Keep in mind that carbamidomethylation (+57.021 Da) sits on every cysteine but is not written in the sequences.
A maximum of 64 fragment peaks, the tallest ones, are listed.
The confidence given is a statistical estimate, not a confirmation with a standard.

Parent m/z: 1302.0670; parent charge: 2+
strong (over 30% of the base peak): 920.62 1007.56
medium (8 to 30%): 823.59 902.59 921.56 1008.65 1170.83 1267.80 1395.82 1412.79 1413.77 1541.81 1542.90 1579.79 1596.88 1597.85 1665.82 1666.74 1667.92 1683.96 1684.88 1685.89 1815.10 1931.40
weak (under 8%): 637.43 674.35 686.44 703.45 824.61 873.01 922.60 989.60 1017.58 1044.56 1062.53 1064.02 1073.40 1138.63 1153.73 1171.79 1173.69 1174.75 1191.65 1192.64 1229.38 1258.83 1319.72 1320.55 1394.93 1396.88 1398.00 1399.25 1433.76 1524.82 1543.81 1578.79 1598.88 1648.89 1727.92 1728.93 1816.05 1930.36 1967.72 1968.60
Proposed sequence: NASSVSQDSWEQNYSPGEGFQSAK (secure, 99%)
Modified residues: none
Molecular formula: C110H159N31O43
Calculated mass: 2602.1208 Da
Matched intensity: 84%
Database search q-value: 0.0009
From protein: Partitioning defective 3 homolog (PARD3, Q8TEW0)
Neutral mass: 2602.119 Da
Order not shown by the fragments: N1-V5, S6-Q7, G17-E18, G19-K24
Fragment ions: 637.43 = y6, 823.59 = y8, 920.62 = y9, 1007.56 = y10, 1170.83 = y11, 1412.79 = y13, 1541.81 = y14, 1727.92 = y15, 1815.10 = y16, 1073.40 = y19^2+, 674.35 = b7, 1062.53 = b10, 1191.65 = b11, 1319.72 = b12, 1433.76 = b13, 1596.88 = b14, 1683.96 = b15, 902.59 = y9-H2O, 989.60 = y10-H2O, 1153.73 = y11-NH3, 1267.80 = y12-NH3, 1394.93 = y13-H2O, 1395.82 = y13-NH3, 1524.82 = y14-NH3, 1044.56 = b10-H2O, 1173.69 = b11-H2O, 1578.79 = b14-H2O, 1579.79 = b14-NH3, 1665.82 = b15-H2O, 1666.74 = b15-NH3, 824.61 = y8 M+1, 921.56 = y9 M+1, 1008.65 = y10 M+1, 1171.79 = y11 M+1, 1320.55 = b12 M+1, 1396.88 = y13-NH3 M+1, 1413.77 = y13 M+1, 1542.90 = y14 M+1, 1597.85 = b14 M+1, 1667.92 = b15-NH3 M+1, 1684.88 = b15 M+1, 1728.93 = y15 M+1, 1816.05 = y16 M+1

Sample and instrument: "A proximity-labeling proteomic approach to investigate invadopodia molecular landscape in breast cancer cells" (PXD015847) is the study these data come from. The sample originates from Homo sapiens. Digestion was done with trypsin. What were the spectra measured on? LTQ Orbitrap Velos. Low-resolution MS/MS; allow 0.5 m/z on fragment masses.